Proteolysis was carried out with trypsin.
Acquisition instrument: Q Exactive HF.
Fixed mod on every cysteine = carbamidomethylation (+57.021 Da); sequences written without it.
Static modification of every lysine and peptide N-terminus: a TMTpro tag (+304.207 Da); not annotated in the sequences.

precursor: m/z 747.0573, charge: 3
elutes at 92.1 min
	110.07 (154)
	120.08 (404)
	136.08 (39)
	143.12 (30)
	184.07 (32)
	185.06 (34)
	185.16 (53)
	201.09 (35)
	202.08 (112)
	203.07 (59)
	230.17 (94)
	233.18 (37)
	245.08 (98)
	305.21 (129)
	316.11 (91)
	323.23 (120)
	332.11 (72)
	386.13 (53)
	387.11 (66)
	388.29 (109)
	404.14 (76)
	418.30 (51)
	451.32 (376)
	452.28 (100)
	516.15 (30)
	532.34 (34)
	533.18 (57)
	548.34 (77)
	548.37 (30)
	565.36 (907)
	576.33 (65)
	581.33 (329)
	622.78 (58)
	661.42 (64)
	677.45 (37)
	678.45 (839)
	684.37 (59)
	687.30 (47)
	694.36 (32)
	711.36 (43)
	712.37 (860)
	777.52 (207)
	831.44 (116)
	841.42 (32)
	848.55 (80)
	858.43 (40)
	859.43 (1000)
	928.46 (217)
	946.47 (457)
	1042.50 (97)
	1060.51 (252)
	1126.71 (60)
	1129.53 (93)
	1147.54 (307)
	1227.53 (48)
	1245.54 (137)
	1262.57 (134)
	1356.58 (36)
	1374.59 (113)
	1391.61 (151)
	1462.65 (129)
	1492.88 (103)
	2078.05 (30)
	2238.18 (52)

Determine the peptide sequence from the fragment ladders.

Precursor: m/z 747.0573; charge: 3+; neutral mass: 2238.150 Da.

y series, reading in from the C-terminus, initial value water plus a proton (19.018):
y1 451.32: +432.30 = K(+304.21)
y2 565.36: +114.04 = N
y3 678.45: +113.09 = L/I
y4 777.52: +99.07 = V
y5 848.55: +71.03 = A
MH+ - last y ion: 1390.61 = an open gap

From a start of one proton (1.007), the b ions read from the N-terminal end:
b1 452.28: +451.27 = F with the terminal +304.21
b2 581.33: +129.05 = E
b3 712.37: +131.04 = M
b4 859.43: +147.06 = F
b5 946.47: +87.04 = S
b6 1060.51: +114.04 = N
b7 1147.54: +87.03 = S
b8 1262.57: +115.03 = D
b9 1391.61: +129.04 = E
b10 1462.65: +71.04 = A

Result: FEMFSNSDEAVINK, 2238.149 Da (calculated). Note that the steps do not separate L from I.

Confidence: 99%
Ion assignments:
mz,ion
120.08,imm F
184.07,int. SN-H2O
185.06,int. SD-H2O
201.09,int. EA
202.08,int. SN
203.07,int. SD
245.08,int. DE
305.21,cleaved tag
332.11,int. SDE
404.14,int. SNSD
451.32,y1
452.28,b1
548.34,y2-NH3
565.36,y2
581.33,b2
661.42,y3-NH3
678.45,y3
684.37,a3
694.36,b3-H2O
712.37,b3
777.52,y4
831.44,a4
841.42,b4-H2O
848.55,y5
859.43,b4
928.46,b5-H2O
946.47,b5
1042.50,b6-H2O
1060.51,b6
1129.53,b7-H2O
1147.54,b7
1245.54,b8-NH3
1262.57,b8
1374.59,b9-NH3
1391.61,b9
1462.65,b10